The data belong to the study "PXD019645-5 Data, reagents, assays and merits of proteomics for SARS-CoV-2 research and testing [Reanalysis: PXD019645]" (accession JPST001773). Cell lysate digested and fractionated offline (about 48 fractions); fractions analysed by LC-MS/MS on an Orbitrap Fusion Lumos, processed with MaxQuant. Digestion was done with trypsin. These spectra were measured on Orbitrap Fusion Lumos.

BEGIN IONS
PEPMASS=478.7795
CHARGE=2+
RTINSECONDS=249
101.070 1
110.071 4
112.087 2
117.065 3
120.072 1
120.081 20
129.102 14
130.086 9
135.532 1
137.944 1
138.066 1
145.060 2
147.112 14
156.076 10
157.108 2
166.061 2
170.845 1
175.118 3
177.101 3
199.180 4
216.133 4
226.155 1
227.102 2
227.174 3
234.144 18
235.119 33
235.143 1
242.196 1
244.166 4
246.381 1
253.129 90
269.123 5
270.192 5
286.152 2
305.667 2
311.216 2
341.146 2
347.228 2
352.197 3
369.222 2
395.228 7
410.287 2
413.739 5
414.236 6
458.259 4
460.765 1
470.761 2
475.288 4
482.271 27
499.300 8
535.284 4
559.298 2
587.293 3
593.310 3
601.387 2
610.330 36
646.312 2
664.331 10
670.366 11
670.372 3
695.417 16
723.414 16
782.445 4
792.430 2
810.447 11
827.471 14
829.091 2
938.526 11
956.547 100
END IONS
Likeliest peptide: RLPDQLSK, probability 99%
Modifications: none
Monoisotopic mass: 955.5451 Da
Precursor error: -0.7 ppm
Share of listed intensity explained: 49%
Cleavages seen: 5 of 7
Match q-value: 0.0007
Measured neutral mass: 955.544 Da
Stretches of unproven order: R1-L2, P3-D4
Assigned peaks:
956.547 parent+
610.330 b5+
482.271 b4+
234.144 y2+
723.414 b6+
695.417 a6+
147.112 y1+
129.102 y1-H2O+
810.447 b7+
130.086 y1-NH3+
270.192 b2+
782.445 y7-H2O+
216.133 y2-H2O+
458.259 y4-NH3+
475.288 y4+
347.228 y3+
792.430 b7-H2O+
341.146 int PDQ
305.667 b5++
112.087 imm(R-NH3)
242.196 a2+
101.070 imm(Q)